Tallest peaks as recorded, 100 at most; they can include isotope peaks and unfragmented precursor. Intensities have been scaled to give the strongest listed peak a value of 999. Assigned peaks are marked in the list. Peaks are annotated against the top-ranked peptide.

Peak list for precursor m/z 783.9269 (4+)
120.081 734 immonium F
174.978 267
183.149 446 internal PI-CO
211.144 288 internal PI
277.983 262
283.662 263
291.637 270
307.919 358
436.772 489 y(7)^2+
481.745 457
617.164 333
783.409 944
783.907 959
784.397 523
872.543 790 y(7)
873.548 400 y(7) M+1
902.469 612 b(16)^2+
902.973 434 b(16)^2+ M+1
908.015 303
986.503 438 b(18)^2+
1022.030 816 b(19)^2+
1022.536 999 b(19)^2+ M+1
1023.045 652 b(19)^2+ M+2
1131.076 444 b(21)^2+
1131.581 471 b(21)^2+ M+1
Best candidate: ISTLRDETGAIFIDRDPAAFAPILNFLR
ID confidence: tentative
Observed mass: 3131.678 Da

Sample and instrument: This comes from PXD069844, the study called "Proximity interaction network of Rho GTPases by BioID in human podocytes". Sample origin: Homo sapiens. Experimental condition: material: immortalized podocytes, streptavidin pulldown; treatment: BioID bait Cdc42; genotype: wild type. Proteolysis: trypsin. What were the spectra measured on? Orbitrap Fusion.